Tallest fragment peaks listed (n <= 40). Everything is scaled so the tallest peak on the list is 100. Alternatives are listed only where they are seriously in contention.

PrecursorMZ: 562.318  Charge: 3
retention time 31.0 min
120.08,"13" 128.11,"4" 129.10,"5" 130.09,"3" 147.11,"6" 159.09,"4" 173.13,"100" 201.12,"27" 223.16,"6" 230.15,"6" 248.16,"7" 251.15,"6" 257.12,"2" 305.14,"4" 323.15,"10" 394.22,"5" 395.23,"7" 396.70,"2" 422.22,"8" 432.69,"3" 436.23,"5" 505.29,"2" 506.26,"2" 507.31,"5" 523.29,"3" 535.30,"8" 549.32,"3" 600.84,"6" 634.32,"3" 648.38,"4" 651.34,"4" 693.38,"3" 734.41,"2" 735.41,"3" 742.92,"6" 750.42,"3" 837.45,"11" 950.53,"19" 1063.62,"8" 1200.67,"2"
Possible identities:
1) SLVGQHILSVQQFTK: 99%
Elemental formula: C76H125N21O22 | Calculated monoisotopic mass: 1683.9308 Da | Explained intensity: 87% | Bond coverage: 12 of 14 | Source protein: Multifunctional protein CAD (CAD, P27708) | Location: 1920-1934 | Measured neutral mass: 1683.932 Da | Peptide ends: one end was not made by the enzyme
Identified fragments: {"147.11": "y1", "248.16": "y2", "395.23": "y3", "523.29": "y4", "651.34": "y5", "750.42": "y6", "837.45": "y7", "950.53": "y8", "1063.62": "y9", "1200.67": "y10", "600.84": "y10^2", "693.38": "y12^2", "742.92": "y13^2", "201.12": "b2", "735.41": "b7", "129.10": "y1-H2O", "130.09": "y1-NH3", "230.15": "y2-H2O", "506.26": "y4-NH3", "634.32": "y5-NH3", "734.41": "y13-NH3^2", "173.13": "a2", "223.16": "HI-CO internal", "251.15": "HI internal", "257.12": "QQ internal", "323.15": "GQH internal", "422.22": "VGQH internal", "436.23": "GQHI internal", "120.08": "imm F"}

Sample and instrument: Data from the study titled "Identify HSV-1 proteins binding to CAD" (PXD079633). Organism: Homo sapiens. Conditions of this sample: strain: HEK293T; material: cell lysate; genotype: overexpression of Flag-tagged CAD; treatment: HSV-1 infection. Protein digestion was performed with trypsin. Note that the data were acquired on Q Exactive with HCD fragmentation.